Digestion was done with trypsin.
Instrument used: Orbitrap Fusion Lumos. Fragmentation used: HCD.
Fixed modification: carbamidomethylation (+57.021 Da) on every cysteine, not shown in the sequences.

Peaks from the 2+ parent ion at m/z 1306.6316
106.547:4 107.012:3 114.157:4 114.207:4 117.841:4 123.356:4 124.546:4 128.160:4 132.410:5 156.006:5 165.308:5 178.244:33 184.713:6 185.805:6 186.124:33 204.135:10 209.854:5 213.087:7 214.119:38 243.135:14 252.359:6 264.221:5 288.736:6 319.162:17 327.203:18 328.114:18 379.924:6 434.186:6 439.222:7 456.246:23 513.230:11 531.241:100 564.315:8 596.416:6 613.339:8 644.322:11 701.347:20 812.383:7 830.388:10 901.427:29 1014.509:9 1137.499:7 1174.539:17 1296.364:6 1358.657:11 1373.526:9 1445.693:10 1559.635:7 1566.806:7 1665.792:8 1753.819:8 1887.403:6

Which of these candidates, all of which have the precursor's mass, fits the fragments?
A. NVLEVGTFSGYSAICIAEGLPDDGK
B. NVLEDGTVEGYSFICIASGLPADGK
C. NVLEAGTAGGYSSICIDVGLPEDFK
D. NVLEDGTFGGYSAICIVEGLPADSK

Choice A, NVLEVGTFSGYSAICIAEGLPDDGK.

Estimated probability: 0.99
Ion assignments: a2 at 186.124 | y2 at 204.135 | PD internal at 213.087 | b2 at 214.119 | LE internal at 243.135 | y3 at 319.162 | b3 at 327.203 | PDD internal at 328.114 | y4 at 434.186 | b4-NH3 at 439.222 | b4 at 456.246 | y5-H2O at 513.230 | y5 at 531.241 | y6 at 644.322 | y7 at 701.347 | y8-H2O at 812.383 | y8 at 830.388 | y9 at 901.427 | y10 at 1014.509 | y11 at 1174.539 | y13 at 1358.657 | y14 at 1445.693 | y16 at 1665.792